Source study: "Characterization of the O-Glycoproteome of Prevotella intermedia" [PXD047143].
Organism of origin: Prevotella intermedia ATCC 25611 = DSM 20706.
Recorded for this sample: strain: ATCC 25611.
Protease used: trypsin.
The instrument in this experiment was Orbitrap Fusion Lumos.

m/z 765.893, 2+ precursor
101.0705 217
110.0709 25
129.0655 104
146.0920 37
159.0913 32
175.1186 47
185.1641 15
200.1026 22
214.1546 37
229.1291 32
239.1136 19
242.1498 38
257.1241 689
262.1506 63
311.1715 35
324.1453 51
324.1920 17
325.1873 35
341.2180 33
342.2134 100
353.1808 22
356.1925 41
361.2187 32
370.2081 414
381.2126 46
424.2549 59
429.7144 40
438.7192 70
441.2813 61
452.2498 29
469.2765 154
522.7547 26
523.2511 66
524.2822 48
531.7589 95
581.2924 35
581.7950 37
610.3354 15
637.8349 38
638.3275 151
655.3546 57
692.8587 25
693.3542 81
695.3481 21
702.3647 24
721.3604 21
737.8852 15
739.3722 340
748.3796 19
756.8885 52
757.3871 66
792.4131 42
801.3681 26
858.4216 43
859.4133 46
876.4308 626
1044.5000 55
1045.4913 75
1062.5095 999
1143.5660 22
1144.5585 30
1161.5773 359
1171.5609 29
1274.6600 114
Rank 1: GAQLVWHTNYVSR
Posterior probability: 50%
Other contenders: GAQIVWHTNYVSR (prob. 50%)
Identified fragments (top candidate): 175.1186 = y1 | 262.1506 = y2 | 361.2187 = y3 | 524.2822 = y4 | 638.3275 = y5 | 739.3722 = y6 | 876.4308 = y7 | 438.7192 = y7++ | 1062.5095 = y8 | 531.7589 = y8++ | 1161.5773 = y9 | 581.2924 = y9++ | 1274.6600 = y10 | 637.8349 = y10++ | 129.0655 = b2 | 257.1241 = b3 | 370.2081 = b4 | 469.2765 = b5 | 655.3546 = b6 | 792.4131 = b7 | 721.3604 = y6-H2O | 858.4216 = y7-H2O | 429.7144 = y7-H2O++ | 1044.5000 = y8-H2O | 1045.4913 = y8-NH3 | 522.7547 = y8-H2O++ | 1143.5660 = y9-H2O | 1144.5585 = y9-NH3 | 692.8587 = y11-H2O++ | 693.3542 = y11-NH3++ | 239.1136 = b3-H2O | 353.1808 = b4-NH3 | 452.2498 = b5-NH3 | 101.0705 = a2 | 229.1291 = a3 | 342.2134 = a4 | 441.2813 = a5 | 756.8885 = precursor-H2O++ | 757.3871 = precursor-NH3++ | 200.1026 = internal AQ | 214.1546 = internal QL-CO | 242.1498 = internal QL | 324.1453 = internal WH | 341.2180 = internal QLV | 110.0709 = H immonium | 159.0913 = W immonium | 581.7950 = y9++ M+1